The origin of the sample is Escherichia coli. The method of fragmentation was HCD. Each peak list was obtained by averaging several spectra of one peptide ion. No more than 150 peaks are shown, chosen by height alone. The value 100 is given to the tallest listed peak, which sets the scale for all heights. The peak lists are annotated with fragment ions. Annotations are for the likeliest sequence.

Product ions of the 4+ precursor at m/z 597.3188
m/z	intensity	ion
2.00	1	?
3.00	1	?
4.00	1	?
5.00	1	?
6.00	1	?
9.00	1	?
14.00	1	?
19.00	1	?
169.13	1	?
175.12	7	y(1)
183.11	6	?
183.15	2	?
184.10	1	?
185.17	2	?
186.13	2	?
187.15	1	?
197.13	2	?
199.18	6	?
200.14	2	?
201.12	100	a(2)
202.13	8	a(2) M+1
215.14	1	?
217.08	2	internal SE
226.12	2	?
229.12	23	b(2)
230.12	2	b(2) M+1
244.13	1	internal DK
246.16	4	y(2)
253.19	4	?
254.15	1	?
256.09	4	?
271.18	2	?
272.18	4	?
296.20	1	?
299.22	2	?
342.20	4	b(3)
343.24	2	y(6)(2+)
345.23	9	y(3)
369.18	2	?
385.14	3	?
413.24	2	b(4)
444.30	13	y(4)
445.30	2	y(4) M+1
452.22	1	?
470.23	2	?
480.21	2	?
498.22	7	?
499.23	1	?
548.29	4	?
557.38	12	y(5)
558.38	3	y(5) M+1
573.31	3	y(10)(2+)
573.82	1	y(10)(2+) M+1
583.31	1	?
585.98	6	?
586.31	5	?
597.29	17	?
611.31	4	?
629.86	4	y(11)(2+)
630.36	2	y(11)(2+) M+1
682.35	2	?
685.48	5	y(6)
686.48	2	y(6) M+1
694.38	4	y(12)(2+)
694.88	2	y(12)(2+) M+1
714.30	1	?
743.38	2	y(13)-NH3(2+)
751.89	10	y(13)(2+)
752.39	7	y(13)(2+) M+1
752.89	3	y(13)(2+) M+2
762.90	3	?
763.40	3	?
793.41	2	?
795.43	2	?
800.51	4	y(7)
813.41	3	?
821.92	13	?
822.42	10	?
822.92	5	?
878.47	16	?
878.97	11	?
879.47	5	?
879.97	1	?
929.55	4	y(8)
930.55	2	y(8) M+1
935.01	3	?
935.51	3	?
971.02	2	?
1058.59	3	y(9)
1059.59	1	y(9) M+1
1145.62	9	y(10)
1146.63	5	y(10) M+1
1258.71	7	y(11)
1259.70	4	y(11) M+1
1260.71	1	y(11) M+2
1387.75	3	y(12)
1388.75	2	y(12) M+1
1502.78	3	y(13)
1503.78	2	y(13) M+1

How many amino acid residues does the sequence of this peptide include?
The peptide is 21 residues long.

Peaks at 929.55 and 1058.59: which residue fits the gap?
Observed difference: 129.04. Matching residue: glutamate (E). Residue mass: 129.04.

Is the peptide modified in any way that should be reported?
Yes, namely carbamidomethylation on M8.

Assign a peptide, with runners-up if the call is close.
DIIAILGM[+57.0215]DELSEEDKLVVAR
Confidence in the match: 98%

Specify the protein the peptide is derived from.
ATP synthase subunit beta (atpD, P0ABB4), residues 373 to 393.

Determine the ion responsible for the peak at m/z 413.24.
The identity of the m/z 413.24 peak is b(4): the first 4 residues (DIIA), charge 1+.